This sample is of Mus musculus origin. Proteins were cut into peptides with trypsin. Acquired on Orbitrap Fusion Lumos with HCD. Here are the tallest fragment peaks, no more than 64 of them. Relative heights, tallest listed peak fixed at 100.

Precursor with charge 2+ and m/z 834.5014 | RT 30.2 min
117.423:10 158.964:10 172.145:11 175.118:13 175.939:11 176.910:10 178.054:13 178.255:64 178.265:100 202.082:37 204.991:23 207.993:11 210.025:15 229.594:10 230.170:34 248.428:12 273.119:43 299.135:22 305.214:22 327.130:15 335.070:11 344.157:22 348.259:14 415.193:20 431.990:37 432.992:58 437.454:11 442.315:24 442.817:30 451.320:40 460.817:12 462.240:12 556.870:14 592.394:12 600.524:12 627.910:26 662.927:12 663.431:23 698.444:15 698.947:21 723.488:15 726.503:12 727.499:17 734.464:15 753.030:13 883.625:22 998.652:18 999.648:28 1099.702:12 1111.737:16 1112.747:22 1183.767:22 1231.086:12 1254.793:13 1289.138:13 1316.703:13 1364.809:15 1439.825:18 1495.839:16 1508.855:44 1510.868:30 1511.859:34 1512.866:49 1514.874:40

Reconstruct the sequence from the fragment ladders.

Charge 2+ and m/z 834.5014 put the neutral mass of the precursor at 1666.988 Da.

y series read C-terminus first; origin at water plus a proton (19.018):
y1 451.320: +432.302 = K(+304.21)
y2 883.625: +432.305 = K(+304.21)
y3 998.652: +115.027 = D
y4 1111.737: +113.085 = L/I
The last y ion falls 556.26 short of MH+, which corresponds to an unread stretch

b ladder from the N-terminus, baseline proton = 1.007:
b2 202.082: +201.075 = maybe N + S; order not shown
b3 273.119: +71.037 = A
b4 344.157: +71.038 = A
b5 415.193: +71.036 = A

b 415.193 plus y 1111.737 differs from the neutral mass plus two protons by 142.07 = a mass that would fit A + A

From these steps alone: <gap 201.075>AAA<gap 142.07>LDK[+304.2071]K[+304.2071]. L stands for leucine or isoleucine, which have the same mass.

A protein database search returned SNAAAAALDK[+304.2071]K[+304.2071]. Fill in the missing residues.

201.075: SN, 201.075 by calculation
142.07: AA, 142.074 by calculation
Its calculated mass is 1666.986 Da, and the precursor gives 1666.988.

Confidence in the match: firm, 99%
Peaks accounted for: 202.082 -> b2, 273.119 -> b3, 305.214 -> cleaved tag, 327.130 -> b4-NH3, 344.157 -> b4, 415.193 -> b5, 451.320 -> y1, 662.927 -> y7(2+), 698.444 -> y8(2+), 698.947 -> y8(2+) isotope, 883.625 -> y2, 998.652 -> y3, 1111.737 -> y4